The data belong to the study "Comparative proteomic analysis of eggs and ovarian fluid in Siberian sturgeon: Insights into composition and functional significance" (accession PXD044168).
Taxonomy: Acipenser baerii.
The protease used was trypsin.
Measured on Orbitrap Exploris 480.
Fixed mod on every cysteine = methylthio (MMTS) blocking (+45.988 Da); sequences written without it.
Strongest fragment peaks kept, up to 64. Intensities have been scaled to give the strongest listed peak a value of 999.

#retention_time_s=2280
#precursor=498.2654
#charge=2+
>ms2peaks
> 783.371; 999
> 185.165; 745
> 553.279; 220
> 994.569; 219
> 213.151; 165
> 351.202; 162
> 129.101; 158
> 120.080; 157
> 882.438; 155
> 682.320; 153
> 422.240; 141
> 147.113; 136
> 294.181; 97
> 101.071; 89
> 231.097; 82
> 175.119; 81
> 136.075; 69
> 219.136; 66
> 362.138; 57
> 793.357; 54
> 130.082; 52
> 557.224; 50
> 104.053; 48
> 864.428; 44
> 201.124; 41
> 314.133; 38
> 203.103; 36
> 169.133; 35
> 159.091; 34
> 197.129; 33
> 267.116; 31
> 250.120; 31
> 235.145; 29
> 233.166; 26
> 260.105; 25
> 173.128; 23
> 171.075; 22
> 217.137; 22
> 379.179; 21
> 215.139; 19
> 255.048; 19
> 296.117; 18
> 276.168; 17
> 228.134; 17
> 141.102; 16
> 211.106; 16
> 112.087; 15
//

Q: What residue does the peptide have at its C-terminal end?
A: Lysine (K)

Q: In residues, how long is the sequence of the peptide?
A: A total of 9 residues.

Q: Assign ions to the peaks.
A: 147.113 is y1 +K, 294.181 is y2 +F, 351.202 is y3 +G, 422.240 is y4 +A, 553.279 is y5 +M, 682.320 is y6 +E, 783.371 is y7 +T, 882.438 is y8 +V, 129.101 is y1-H2O, 276.168 is y2-H2O, 864.428 is y8-H2O, 185.165 is a2, 173.128 is int(VT-CO), 201.124 is int(VT), 203.103 is int(TE-CO), 231.097 is int(TE), 260.105 is int(MAG), 362.138 is int(TEM), 104.053 is M immonium, 120.080 is F immonium

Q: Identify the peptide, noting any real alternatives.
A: {"LVTEMAGFK": "99%"}

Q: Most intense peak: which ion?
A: The signal at m/z 783.371 corresponds to y7, namely the last 7 residues (TEMAGFK), charge 1+.

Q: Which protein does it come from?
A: Adenylosuccinate lyase (AOXY_G33933, A0AAD8CH23, Acipenser oxyrinchus), residues 230 to 238.

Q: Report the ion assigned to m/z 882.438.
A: It is y8 at m/z 882.438: the last 8 residues (VTEMAGFK), charge 1+.

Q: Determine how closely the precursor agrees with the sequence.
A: m/z calculated: 498.2652. Resulting error: +0.5 ppm.